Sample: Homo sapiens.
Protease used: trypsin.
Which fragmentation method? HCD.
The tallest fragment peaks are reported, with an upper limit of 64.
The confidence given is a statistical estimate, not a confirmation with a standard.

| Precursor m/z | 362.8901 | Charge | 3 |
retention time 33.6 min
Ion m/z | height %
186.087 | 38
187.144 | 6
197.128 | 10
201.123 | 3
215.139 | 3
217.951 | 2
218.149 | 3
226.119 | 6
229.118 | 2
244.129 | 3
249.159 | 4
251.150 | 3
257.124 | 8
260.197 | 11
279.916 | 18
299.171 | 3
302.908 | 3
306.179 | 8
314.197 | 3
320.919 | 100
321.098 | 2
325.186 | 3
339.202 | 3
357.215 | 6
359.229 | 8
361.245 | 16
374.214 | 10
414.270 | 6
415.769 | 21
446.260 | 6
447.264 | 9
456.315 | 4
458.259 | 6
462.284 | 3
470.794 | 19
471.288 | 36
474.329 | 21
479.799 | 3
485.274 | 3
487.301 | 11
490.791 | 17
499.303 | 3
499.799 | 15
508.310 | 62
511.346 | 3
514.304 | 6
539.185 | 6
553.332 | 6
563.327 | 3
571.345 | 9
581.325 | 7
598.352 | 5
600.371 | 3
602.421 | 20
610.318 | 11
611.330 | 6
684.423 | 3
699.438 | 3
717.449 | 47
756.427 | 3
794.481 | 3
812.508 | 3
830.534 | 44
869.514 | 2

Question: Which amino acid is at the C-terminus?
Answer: K (lysine).

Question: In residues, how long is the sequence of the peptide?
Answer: The peptide is 10 residues long.

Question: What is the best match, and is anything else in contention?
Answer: AGQIDKLTLK
Confidence: 99%

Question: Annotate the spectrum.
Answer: 186.087 int. GQ, 187.144 int. LT-CO, 197.128 int. LT-H2O, 201.123 int. ID-CO, 215.139 int. LT, 229.118 int. ID, 244.129 int. DK, 257.124 b3+, 260.197 y2+, 299.171 int. GQI, 357.215 precursor-NH3+++, 359.229 y6++, 361.245 y3+, 415.769 y7++, 456.315 y4-H2O+, 458.259 int. DKLT, 470.794 y8-H2O++, 471.288 y8-NH3++, 474.329 y4+, 479.799 y8++, 485.274 int. QIDK, 499.303 y9-H2O++, 499.799 y9-NH3++, 508.310 y9++, 602.421 y5+, 699.438 y6-H2O+, 717.449 y6+, 830.534 y7+